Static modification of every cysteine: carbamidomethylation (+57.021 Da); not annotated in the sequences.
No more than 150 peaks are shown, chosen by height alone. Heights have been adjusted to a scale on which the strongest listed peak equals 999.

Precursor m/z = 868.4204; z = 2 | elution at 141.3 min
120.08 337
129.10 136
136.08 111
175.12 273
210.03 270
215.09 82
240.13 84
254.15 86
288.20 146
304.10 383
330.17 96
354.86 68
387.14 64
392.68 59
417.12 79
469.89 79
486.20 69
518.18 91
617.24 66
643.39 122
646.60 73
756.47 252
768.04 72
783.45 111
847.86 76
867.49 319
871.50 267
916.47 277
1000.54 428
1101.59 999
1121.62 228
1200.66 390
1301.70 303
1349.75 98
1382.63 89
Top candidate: GMDMTVTEDLNQIIR [near certain]
Mods: none; Elemental formula: C71H122N20O26S2; Calculated mass: 1734.8281 Da; Precursor mass error: -1.0 ppm; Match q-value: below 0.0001; Order not fixed by the main ion series: G1-D3, N11-I13
Peak annotations:
y1: 175.12
y2: 288.20
b3: 304.10
int(VTE): 330.17
b6-H2O: 617.24
y5: 643.39
y6: 756.47
y7: 871.50
y8: 1000.54
y9: 1101.59
y10: 1200.66
y11: 1301.70

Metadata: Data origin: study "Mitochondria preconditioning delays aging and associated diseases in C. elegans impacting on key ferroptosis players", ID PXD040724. The biological material was derived from Caenorhabditis elegans. Conditions of this sample: material: whole worms; extract: tryptic digest of worm lysate. Digest: trypsin. Instrument used: Q Exactive.